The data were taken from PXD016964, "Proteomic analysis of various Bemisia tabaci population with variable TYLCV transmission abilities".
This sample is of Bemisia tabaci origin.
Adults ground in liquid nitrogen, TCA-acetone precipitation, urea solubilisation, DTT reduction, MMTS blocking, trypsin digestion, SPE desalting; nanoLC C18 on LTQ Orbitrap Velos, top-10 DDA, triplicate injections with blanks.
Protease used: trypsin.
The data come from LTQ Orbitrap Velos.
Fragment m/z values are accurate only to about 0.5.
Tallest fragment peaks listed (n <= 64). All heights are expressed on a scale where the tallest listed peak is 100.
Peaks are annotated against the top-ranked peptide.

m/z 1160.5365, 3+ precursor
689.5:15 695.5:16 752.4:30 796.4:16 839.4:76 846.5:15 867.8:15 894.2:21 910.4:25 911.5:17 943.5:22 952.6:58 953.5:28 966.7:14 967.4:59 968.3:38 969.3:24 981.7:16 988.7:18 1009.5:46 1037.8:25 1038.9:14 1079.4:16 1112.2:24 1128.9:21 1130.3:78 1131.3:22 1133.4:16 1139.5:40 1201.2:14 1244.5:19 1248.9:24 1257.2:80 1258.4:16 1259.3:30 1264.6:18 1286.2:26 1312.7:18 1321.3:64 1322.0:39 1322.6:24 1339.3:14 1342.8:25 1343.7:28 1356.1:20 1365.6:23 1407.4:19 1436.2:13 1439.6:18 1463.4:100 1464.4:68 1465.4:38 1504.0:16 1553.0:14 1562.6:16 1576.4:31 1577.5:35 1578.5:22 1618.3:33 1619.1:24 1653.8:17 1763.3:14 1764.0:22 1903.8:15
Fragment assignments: y6 at 752.4 | y7 at 839.4 | y8 at 910.4 | y9 at 967.4 | y10 at 1130.3 | y11 at 1259.3 | y13 at 1463.4 | y14 at 1576.4 | y26^2+ at 1342.8 | b7 at 796.4 | b13 at 1264.6 | b14^2+ at 689.5 | b17^2+ at 867.8 | b19 at 1903.8 | b19^2+ at 952.6 | b20^2+ at 1009.5 | b21^2+ at 1037.8 | b24^2+ at 1257.2 | b26^2+ at 1321.3 | b28^2+ at 1439.6 | b29^2+ at 1504.0 | b32^2+ at 1653.8 | b19-H2O^2+ at 943.5 | y8 M+1 at 911.5 | y9 M+1 at 968.3 | y10 M+1 at 1131.3 | y13 M+1 at 1464.4 | y14 M+1 at 1577.5
Interpretation: LLGC(mmts)HIIGPGAGELINEAVLGM(ox)EYGASC(mmts)EDIAR (99%)
PTMs: methylthio (MMTS) blocking on C4, oxidation on M22 and methylthio (MMTS) blocking on C28
Chemical formula: C147H239N39O48S5
Calculated monoisotopic mass: 3478.6063 Da
Error: -5.4 ppm
Share of listed intensity explained: 58%
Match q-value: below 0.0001
Organism: Bemisia tabaci
Measured neutral mass: 3478.588 Da
Stretches of unproven order: L1-I7, G8-E13, I15-E17, A18-V19, D30-A32